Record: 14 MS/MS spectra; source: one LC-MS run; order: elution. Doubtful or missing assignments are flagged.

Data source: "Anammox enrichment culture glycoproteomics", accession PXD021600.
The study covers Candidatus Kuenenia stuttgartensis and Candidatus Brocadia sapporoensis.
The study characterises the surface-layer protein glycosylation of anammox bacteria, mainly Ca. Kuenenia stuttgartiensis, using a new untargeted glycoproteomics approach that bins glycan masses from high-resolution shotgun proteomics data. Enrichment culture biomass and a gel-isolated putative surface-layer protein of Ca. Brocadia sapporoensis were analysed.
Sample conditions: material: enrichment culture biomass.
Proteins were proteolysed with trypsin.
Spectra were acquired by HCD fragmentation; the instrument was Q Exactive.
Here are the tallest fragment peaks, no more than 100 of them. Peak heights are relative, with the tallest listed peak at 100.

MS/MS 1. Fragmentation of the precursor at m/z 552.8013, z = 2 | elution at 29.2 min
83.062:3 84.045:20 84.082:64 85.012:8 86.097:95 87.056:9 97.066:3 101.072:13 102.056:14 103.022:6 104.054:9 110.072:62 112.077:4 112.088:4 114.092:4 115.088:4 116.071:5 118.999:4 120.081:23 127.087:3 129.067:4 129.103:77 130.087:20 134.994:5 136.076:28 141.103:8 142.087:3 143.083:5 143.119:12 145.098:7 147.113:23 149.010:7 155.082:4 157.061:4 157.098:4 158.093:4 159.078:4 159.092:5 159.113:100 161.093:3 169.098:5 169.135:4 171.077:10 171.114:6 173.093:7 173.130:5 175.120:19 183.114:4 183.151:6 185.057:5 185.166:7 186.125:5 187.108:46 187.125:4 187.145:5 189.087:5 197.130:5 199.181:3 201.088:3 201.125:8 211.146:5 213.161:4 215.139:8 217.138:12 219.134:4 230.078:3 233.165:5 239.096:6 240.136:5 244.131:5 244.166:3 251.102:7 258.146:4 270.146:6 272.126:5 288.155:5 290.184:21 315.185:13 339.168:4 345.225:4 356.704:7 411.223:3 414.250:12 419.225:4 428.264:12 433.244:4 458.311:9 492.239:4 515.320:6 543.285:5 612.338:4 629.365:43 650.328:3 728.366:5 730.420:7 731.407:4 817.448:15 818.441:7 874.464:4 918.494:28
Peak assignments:
86.097	imm L/I
112.088	imm R-NH3
158.093	y_1-NH3
159.113	a_2
169.098	b_2-H2O
175.120	y_1
187.108	b_2
270.146	b_3-H2O
288.155	b_3
315.185	y_5++
356.704	y_6-H2O++
419.225	y_3
612.338	y_5-NH3
629.365	y_5
730.420	y_6
817.448	y_7
918.494	y_8
What it could be: {"SVTSTPIE(me)TR": "40%"}

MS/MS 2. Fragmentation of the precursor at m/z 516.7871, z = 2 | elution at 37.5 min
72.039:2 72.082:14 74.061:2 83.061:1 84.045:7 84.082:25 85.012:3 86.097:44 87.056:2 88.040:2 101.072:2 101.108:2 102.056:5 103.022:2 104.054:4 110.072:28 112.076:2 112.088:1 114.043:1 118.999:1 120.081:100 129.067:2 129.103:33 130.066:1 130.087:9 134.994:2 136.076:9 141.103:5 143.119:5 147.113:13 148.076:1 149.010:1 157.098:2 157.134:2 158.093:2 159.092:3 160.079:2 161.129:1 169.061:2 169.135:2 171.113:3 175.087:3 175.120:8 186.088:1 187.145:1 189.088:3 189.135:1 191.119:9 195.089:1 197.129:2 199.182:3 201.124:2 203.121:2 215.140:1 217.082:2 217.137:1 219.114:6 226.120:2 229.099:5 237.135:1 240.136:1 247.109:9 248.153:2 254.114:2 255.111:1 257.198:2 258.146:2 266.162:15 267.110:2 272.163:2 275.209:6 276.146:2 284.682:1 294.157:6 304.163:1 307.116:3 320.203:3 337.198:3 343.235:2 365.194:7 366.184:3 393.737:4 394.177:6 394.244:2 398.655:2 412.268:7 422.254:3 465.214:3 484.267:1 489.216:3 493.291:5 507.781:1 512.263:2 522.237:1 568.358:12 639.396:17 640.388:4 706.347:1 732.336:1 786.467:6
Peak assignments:
72.082	imm V
84.082	imm K-NH3
101.072	internal AG-CO
101.108	imm K
110.072	imm H
120.081	imm F
129.067	internal AG
129.103	y_1-H2O
130.087	y_1-NH3
147.113	y_1
148.076	a_1
157.098	internal GV
219.114	a_2
229.099	b_2-H2O
237.135	internal VH
247.109	b_2
257.198	y_2-H2O
266.162	internal HK
275.209	y_2
284.682	y_5++
294.157	internal GVH
320.203	y_6++
365.194	internal AGVH
366.184	a_3
393.737	y_7++
394.177	b_3
412.268	y_3
422.254	internal GVHK
465.214	b_4
507.781	parent-H2O++
522.237	b_5
568.358	y_5
639.396	y_6
786.467	y_7
What it could be: {"(fo)-FAFAGVHKK": "85%"}
Modified residues: formylation on the N-terminus
Chemical formula: C50H73N13O11
Explained intensity: 63%

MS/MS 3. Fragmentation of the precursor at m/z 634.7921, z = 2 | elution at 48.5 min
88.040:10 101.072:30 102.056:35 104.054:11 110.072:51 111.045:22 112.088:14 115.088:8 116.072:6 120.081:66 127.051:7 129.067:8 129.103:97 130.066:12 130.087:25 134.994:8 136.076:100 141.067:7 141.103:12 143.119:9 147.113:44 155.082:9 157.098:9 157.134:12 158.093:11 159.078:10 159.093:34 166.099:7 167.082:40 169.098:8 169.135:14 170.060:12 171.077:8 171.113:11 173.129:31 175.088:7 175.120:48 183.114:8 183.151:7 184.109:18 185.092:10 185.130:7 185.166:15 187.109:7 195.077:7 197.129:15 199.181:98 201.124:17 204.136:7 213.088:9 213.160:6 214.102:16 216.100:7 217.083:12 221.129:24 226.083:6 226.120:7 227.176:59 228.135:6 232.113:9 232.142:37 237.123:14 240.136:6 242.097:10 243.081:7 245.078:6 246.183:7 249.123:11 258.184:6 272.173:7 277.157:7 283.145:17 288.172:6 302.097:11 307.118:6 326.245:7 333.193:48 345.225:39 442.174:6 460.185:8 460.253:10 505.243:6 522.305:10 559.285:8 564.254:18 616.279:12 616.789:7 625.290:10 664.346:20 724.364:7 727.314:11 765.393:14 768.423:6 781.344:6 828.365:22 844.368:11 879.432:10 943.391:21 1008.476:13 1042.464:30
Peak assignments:
88.040	imm D
101.072	a_1
102.056	imm E
104.054	imm M
112.088	imm R-NH3
120.081	imm F
158.093	y_1-NH3
175.120	y_1
232.113	a_2
232.142	y_2
242.097	b_2-H2O
243.081	b_2-NH3
345.225	y_3
460.253	y_4
625.290	parent-H2O++
664.346	y_6
765.393	y_7
879.432	y_8
1008.476	y_9
What it could be: {"QMENTGFDIGR as its M+1 isotope": "99%"}
Modified residues: none
Chemical formula: C52H82N16O19S
Explained intensity: 23%

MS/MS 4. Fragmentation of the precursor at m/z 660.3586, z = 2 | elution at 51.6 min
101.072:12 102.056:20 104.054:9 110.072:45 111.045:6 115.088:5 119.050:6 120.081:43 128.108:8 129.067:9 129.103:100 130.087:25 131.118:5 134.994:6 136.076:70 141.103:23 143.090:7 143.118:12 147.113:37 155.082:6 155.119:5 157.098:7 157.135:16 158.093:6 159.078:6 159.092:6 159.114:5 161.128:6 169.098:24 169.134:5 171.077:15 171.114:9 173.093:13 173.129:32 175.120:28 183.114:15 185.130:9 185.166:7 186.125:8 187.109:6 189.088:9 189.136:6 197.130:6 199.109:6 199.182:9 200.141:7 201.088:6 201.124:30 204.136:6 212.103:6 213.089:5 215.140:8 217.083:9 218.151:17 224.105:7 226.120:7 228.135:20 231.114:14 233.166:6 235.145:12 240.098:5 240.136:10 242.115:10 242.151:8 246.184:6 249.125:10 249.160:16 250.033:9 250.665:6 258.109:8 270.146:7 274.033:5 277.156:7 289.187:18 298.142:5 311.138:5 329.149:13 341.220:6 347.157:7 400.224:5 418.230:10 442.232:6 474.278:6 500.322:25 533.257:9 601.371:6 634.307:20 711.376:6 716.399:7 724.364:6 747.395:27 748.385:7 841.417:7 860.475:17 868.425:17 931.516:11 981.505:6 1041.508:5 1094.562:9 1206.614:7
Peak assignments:
129.103	y_1-H2O
130.087	y_1-NH3
147.113	y_1
173.129	a_2
183.114	b_2-H2O
186.125	y_2-H2O
187.109	y_2-NH3
201.124	b_2
204.136	y_2
270.146	b_3-H2O
347.157	internal SSTA
400.224	y_4-H2O
418.230	y_4
442.232	b_5-H2O
533.257	y_5
634.307	y_6
747.395	y_7
860.475	y_8
931.516	y_9
1206.614	y_12
What it could be: {"ISSTAILTDE(me)AGK": "35%", "ISSTAILTDEAGK(me)": "5%"}
Positional isomers that this scan does not fully resolve.

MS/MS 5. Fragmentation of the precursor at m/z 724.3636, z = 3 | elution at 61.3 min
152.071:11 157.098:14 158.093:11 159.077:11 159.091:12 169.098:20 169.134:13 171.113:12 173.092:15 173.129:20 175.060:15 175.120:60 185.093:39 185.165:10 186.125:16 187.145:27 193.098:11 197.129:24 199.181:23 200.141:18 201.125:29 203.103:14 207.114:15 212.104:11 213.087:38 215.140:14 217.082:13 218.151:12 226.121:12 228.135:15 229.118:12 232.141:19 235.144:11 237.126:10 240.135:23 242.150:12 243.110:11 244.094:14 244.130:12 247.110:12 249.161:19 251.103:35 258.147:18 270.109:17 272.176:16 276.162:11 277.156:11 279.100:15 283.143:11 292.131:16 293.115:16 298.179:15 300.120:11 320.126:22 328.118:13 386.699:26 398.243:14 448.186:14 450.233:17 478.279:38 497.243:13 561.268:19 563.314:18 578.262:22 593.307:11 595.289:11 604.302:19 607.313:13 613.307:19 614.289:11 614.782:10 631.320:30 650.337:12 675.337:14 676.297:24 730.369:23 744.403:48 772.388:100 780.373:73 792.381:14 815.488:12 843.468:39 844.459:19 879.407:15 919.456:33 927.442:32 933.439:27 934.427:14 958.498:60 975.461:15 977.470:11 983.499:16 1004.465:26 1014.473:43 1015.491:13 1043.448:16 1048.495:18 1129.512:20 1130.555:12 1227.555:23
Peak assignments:
203.103	y_3++
240.135	internal PAA
258.147	y_2-H2O
386.699	y_7++
604.302	y_5
613.307	b_6-H2O
614.289	b_6-NH3
631.320	b_6
675.337	y_6
744.403	b_7
772.388	y_7
843.468	b_8
919.456	y_8
934.427	y_17-NH3++
958.498	b_9
1048.495	y_9
What it could be: {"QRGTTSIVDYEFPAAQEEK as its M+2 isotope": "99%"}
Modified residues: none
Chemical formula: C94H145N25O34
Explained intensity: 24%

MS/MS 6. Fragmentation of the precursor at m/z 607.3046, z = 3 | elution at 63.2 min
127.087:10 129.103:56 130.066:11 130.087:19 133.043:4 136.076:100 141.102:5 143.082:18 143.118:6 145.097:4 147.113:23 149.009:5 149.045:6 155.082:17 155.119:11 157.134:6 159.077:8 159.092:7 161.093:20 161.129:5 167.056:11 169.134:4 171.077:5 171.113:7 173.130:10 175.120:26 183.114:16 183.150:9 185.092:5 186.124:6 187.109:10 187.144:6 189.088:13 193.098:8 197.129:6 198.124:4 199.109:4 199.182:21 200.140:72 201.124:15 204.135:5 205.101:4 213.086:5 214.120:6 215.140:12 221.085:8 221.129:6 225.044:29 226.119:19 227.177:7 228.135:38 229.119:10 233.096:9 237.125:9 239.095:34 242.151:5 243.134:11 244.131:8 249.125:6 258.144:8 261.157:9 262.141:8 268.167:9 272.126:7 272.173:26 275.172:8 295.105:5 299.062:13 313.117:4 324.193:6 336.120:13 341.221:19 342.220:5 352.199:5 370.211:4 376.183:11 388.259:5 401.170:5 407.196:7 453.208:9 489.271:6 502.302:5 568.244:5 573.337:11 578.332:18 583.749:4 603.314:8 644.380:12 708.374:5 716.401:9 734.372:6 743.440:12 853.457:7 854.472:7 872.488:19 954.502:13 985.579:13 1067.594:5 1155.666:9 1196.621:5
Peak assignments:
129.103	y_1-H2O
130.087	y_1-NH3
136.076	imm Y
147.113	y_1
161.093	a_2
171.077	b_2-H2O
189.088	b_2
244.131	y_2-H2O
262.141	y_2
272.126	internal GDV
336.120	internal YGD
341.221	internal LNL
352.199	internal ITH
376.183	y_3
401.170	internal GDVE
489.271	y_4
603.314	y_5
716.401	y_6
734.372	y_13++
853.457	y_7
954.502	y_8
1067.594	y_9
1196.621	y_10
What it could be: {"STYGDVEITHLNLNDK as its M+1 isotope": "99%"}
Modified residues: none
Chemical formula: C78H123N21O29
Explained intensity: 31%

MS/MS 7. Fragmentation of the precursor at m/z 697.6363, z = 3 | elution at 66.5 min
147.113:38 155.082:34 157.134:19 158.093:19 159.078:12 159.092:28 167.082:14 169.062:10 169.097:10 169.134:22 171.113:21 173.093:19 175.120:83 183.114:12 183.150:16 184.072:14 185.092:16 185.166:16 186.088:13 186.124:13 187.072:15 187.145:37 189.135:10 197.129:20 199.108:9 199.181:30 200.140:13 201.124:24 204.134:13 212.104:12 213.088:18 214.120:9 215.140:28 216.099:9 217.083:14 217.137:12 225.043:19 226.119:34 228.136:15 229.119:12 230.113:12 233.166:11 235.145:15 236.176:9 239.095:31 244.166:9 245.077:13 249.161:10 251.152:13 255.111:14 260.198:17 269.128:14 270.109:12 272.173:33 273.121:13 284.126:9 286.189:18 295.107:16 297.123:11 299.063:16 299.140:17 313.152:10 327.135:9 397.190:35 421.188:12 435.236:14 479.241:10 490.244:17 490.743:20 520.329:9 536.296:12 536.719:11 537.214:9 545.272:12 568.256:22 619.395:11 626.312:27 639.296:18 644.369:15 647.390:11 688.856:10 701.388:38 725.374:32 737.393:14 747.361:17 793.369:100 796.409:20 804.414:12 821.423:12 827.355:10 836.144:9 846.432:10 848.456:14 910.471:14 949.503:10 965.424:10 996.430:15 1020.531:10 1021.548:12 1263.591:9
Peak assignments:
158.093	y_1-NH3
175.120	y_1
212.104	b_3++
273.121	y_2-NH3
397.190	y_7++
421.188	y_3
536.296	b_4
568.256	y_4
639.296	y_5
793.369	y_7
965.424	y_9
996.430	b_8
What it could be: {"KYMIC(cam)NADEGDPGAFMDR as its M+1 isotope": "99%"}
Modified residues: carbamidomethylation on C5
Chemical formula: C87H132N24O30S3
Explained intensity: 20%

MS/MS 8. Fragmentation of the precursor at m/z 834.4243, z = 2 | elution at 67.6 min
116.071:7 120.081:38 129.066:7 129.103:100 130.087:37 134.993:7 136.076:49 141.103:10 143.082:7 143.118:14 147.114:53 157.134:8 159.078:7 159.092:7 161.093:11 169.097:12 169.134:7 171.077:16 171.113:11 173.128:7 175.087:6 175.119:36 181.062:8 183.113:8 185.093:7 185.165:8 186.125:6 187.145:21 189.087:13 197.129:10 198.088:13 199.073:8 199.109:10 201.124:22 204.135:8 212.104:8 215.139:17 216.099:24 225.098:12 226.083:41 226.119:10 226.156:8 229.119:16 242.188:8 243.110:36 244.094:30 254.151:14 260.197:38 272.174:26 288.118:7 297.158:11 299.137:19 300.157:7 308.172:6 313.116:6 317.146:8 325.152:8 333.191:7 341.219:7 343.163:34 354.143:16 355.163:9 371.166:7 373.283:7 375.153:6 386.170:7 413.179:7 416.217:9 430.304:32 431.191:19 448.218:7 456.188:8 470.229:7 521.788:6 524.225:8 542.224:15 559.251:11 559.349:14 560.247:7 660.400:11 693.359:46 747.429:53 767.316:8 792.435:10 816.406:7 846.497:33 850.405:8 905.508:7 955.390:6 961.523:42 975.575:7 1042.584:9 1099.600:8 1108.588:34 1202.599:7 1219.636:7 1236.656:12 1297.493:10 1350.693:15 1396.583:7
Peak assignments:
120.081	imm F
129.103	y_1-H2O
130.087	y_1-NH3
147.114	y_1
161.093	a_2
171.077	b_2-H2O
189.087	b_2
242.188	y_2-H2O
260.197	y_2
288.118	internal TEG
299.137	b_3-H2O
300.157	internal EGI
317.146	b_3
371.166	internal QNQ
373.283	y_3
375.153	internal STEG
413.179	b_4-H2O
430.304	y_4
431.191	b_4
542.224	b_5-NH3
559.251	b_5
559.349	y_5
660.400	y_6
747.429	y_7
846.497	y_8
961.523	y_9
1108.588	y_10
1219.636	y_11-NH3
1236.656	y_11
1350.693	y_12
What it could be: {"TSQNQFDVSTEGILK as its M+1 isotope": "99%"}
Modified residues: none
Chemical formula: C71H115N19O27
Explained intensity: 43%

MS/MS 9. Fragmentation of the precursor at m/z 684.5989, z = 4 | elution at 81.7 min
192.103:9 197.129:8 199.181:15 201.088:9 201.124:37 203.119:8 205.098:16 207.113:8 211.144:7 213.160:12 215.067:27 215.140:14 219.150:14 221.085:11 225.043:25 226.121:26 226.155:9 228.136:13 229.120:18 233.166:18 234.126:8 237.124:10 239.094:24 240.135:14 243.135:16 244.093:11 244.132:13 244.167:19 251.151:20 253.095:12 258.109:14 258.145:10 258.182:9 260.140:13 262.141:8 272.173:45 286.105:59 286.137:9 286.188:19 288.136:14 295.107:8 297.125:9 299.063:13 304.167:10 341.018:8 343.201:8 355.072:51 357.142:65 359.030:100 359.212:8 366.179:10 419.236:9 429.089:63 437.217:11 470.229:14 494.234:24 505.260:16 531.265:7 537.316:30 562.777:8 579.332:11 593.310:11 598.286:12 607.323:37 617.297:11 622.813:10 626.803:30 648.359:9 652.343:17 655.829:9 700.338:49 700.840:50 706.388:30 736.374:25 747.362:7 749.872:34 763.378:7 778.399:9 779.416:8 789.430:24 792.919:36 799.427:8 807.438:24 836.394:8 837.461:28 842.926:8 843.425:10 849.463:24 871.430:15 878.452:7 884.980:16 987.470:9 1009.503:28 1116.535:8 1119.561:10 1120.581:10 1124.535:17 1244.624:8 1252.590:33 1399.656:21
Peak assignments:
226.121	internal GSV-H2O
244.093	internal DAG
244.132	internal GSV
251.151	b_2
286.188	y_2-NH3
304.167	b_6++
343.201	internal GSVV
366.179	b_3
419.236	y_7++
437.217	b_4
494.234	b_5
505.260	y_9++
537.316	y_4
562.777	y_10++
598.286	y_11++
607.323	b_6
626.803	y_12++
652.343	y_5
700.338	y_13++
700.840	y_13++ M+1
706.388	b_7
749.872	y_14++
789.430	b_8-H2O
807.438	b_8
837.461	y_7
842.926	y_16++
843.425	y_16++ M+1
871.430	y_17++
1009.503	y_9
1119.561	b_11-H2O
1124.535	y_10
1252.590	y_12
1399.656	y_13
What it could be: {"IHDAGLVTWGSVVFGADGDGKDSFKR as its M+1 isotope": "99%"}
Modified residues: none
Chemical formula: C122H184N34O38
Explained intensity: 37%

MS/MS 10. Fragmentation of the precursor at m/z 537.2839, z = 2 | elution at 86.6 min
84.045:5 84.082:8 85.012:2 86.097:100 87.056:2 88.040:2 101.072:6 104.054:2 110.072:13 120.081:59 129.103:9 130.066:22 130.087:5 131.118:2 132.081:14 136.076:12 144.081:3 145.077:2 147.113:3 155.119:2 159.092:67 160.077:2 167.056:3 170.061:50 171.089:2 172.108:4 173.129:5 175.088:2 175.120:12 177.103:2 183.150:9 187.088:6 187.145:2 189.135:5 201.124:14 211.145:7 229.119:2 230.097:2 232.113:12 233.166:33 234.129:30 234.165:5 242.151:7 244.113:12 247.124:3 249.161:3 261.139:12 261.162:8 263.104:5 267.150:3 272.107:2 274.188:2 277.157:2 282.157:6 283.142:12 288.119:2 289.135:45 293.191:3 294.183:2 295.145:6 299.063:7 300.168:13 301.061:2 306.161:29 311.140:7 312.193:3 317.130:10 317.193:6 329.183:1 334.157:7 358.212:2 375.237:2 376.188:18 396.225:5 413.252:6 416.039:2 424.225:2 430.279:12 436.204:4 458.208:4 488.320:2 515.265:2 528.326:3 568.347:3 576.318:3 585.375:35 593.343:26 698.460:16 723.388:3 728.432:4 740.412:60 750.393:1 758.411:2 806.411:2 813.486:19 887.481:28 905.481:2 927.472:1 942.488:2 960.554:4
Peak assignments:
84.045	imm Q-NH3
86.097	imm L/I
101.072	imm Q
120.081	imm F
136.076	imm Y
159.092	imm W
172.108	y_1-NH3
189.135	y_1
242.151	internal LQ
249.161	internal YL-CO
267.150	internal FF-CO
277.157	internal YL
295.145	internal FF
300.168	y_2-NH3
306.161	a_2
311.140	internal FY
317.193	y_2
334.157	b_2
413.252	y_3-NH3
424.225	internal FYL
430.279	y_3
458.208	internal FFY
576.318	y_4-NH3
593.343	y_4
723.388	y_5-NH3
740.412	y_5
887.481	y_6
What it could be: {"WFFYLQR(me)": "90%"}
Modified residues: methylation on R7
Chemical formula: C56H72N12O10
Explained intensity: 46%

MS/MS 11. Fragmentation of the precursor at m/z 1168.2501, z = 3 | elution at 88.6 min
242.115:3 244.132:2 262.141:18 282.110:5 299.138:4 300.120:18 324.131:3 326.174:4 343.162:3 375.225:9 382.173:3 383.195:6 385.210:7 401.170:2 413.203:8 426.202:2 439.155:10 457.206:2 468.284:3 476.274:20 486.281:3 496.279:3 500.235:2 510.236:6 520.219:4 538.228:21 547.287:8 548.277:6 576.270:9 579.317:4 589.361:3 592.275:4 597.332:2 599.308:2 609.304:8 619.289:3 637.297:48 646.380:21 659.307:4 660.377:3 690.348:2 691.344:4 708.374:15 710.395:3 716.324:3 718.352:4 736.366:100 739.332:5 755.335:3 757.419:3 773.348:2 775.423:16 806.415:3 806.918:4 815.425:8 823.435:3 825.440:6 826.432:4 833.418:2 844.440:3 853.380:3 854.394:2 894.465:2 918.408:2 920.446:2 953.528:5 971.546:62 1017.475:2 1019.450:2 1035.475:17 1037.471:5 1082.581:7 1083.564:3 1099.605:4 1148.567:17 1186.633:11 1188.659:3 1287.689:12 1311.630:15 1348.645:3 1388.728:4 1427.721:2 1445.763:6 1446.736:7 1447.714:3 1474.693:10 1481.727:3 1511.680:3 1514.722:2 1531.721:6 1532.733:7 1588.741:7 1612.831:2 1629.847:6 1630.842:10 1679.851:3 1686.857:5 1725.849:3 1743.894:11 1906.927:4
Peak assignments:
242.115	internal GPS
244.132	y_2-H2O
262.141	y_2
282.110	internal PSD-H2O
299.138	internal GGPS
300.120	internal PSD
324.131	internal HGE
326.174	internal PVE
343.162	internal PSGT
375.225	y_3
383.195	internal PVEG
401.170	internal GEDV
413.203	internal PSDI
476.274	y_4
486.281	y_9++
496.279	internal PVEGL
576.270	internal PSDIY
589.361	y_5
646.380	y_6
708.374	b_14-NH3++
739.332	internal PSDIYY
757.419	y_7-H2O
775.423	y_7
806.415	y_16-H2O++
806.918	y_16-NH3++
815.425	y_16++
953.528	y_9-H2O
971.546	y_9
1082.581	y_10-NH3
1099.605	y_10
1186.633	y_11
1287.689	y_12
1388.728	y_13
1427.721	y_14-H2O
1445.763	y_14
1447.714	y_28++
1531.721	y_30-H2O++
1612.831	y_16-NH3
1629.847	y_16
1630.842	y_16 M+1
1686.857	y_17
1725.849	y_18-H2O
1743.894	y_18
1906.927	y_19
What it could be: {"GVKHGEDVVVPSDIYYGGPSGTTSQPVEGLTLDK as its M+1 isotope": "90%"}
Modified residues: none
Chemical formula: C154H241N39O54
Explained intensity: 47%

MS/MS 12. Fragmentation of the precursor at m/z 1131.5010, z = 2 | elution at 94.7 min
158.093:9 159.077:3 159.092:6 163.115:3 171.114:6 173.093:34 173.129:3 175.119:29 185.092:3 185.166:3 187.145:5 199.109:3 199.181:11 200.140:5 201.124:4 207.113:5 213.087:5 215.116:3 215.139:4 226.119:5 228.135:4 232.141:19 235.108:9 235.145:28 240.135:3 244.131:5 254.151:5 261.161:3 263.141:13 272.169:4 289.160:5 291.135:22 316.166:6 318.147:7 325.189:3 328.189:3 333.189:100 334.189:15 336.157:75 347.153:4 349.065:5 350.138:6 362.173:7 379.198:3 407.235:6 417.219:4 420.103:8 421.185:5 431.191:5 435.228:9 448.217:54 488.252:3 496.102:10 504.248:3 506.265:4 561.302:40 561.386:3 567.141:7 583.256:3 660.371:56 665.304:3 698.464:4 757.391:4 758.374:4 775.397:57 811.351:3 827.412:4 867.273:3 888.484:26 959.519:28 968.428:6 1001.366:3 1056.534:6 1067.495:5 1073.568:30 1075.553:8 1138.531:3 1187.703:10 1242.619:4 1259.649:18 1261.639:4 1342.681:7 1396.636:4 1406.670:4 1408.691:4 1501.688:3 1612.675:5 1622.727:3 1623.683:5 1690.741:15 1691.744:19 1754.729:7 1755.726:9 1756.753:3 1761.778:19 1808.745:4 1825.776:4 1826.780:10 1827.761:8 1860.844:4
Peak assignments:
158.093	y_1-NH3
159.077	a_2
175.119	y_1
350.138	b_3
431.191	b_4-H2O
968.428	y_8
1067.495	y_9
1138.531	y_10
1396.636	y_12
1612.675	y_14
What it could be: {"ADYVSITDEEAVSAFQEC(cam)AR as its M+1 isotope": "30%"}

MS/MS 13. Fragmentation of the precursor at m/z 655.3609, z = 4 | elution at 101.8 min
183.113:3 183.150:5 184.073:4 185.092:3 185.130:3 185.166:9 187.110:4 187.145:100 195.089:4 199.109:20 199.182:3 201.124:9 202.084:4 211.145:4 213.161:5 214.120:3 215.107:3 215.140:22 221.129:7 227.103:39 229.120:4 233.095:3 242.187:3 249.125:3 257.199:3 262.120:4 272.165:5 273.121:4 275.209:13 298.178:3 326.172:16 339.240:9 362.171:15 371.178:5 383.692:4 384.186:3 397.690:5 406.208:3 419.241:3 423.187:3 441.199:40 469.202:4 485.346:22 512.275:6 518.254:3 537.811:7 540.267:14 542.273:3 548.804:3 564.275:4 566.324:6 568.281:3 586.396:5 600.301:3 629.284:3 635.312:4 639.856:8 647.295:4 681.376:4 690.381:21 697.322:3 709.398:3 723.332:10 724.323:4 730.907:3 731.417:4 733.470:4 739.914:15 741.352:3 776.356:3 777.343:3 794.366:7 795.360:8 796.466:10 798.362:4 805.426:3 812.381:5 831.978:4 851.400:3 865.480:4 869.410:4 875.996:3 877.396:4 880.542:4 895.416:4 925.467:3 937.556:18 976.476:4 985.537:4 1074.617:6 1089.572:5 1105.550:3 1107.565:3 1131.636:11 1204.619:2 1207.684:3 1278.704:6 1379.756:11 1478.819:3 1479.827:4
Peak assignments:
183.113	internal VT-H2O
183.150	internal LP-CO
184.073	internal NS-H2O
185.130	internal AL
185.166	internal LV-CO
187.145	a_2
195.089	internal GH
199.109	internal TP
201.124	internal VT
202.084	internal NS
211.145	internal LP
213.161	internal LV
214.120	internal VN
215.140	b_2
221.129	internal TF-CO
227.103	internal PE
229.120	internal EV
242.187	internal LK
249.125	internal TF
257.199	y_2-H2O
273.121	internal NSA
275.209	y_2
326.172	internal PEV
339.240	internal PLK
441.199	internal PEVD
485.346	y_4
537.811	y_9++
540.267	internal PEVDV
566.324	y_10++
586.396	y_5
639.856	y_11++
681.376	y_12-H2O++
690.381	y_12++
730.907	y_13-H2O++
733.470	y_6
739.914	y_13++
831.978	y_15++
880.542	y_7
937.556	y_8
1074.617	y_9
1131.636	y_10
1278.704	y_11
1379.756	y_12
1478.819	y_13
1479.827	y_13 M+1
What it could be: {"TLPEVDVNSALVTFGHGFFTPLKK as its M+1 isotope": "95%"}
Modified residues: none
Chemical formula: C123H189N29O34
Explained intensity: 70%

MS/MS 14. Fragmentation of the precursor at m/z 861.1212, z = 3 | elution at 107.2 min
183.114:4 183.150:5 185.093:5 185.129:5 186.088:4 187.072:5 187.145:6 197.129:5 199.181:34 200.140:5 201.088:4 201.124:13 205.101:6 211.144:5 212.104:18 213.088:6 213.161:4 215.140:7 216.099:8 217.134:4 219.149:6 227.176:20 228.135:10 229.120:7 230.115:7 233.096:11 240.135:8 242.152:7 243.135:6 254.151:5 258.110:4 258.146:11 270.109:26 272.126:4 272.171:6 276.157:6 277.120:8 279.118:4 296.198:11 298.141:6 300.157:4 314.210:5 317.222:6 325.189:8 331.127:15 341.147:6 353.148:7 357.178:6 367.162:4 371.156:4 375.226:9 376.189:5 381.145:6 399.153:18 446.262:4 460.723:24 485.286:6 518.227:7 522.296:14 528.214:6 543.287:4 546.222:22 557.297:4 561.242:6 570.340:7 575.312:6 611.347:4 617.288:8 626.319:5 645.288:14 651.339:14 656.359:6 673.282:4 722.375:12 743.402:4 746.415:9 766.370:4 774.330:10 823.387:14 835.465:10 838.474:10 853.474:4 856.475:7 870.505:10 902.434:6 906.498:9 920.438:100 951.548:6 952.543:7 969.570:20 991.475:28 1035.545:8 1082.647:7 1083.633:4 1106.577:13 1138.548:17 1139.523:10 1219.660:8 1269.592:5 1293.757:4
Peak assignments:
183.114	internal LS-H2O
199.181	a_2
200.140	internal NL-CO
201.124	internal LS
205.101	internal TM-CO
212.104	internal GAT-H2O
213.161	internal VI
215.140	internal LE-CO
227.176	b_2
228.135	internal NL
229.120	internal EV
230.115	internal GAT
233.096	internal TM
242.152	internal IGA
243.135	internal LE
258.146	y_2-H2O
270.109	internal PGD
276.157	y_2
277.120	internal EF
279.118	internal MF
296.198	b_3-H2O
314.210	b_3
341.147	internal APGD
357.178	internal NLE
375.226	y_3
376.189	internal EFV
399.153	internal PGDE
460.723	y_8++
522.296	y_4
546.222	internal PGDEF
611.347	b_6-NH3
645.288	internal PGDEFV
651.339	y_5
766.370	y_6
823.387	y_7
853.474	b_8-NH3
870.505	b_8
902.434	y_8-H2O
920.438	y_8
951.548	b_9-H2O
952.543	b_9-NH3
969.570	b_9
991.475	y_9
1082.647	b_10
1138.548	y_10
1269.592	y_11
1293.757	b_13-H2O
What it could be: {"LLSLSNLEVIGATMFAPGDEFVEK as its M+1 isotope": "99%"}
Modified residues: none
Chemical formula: C117H186N26O37S
Explained intensity: 63%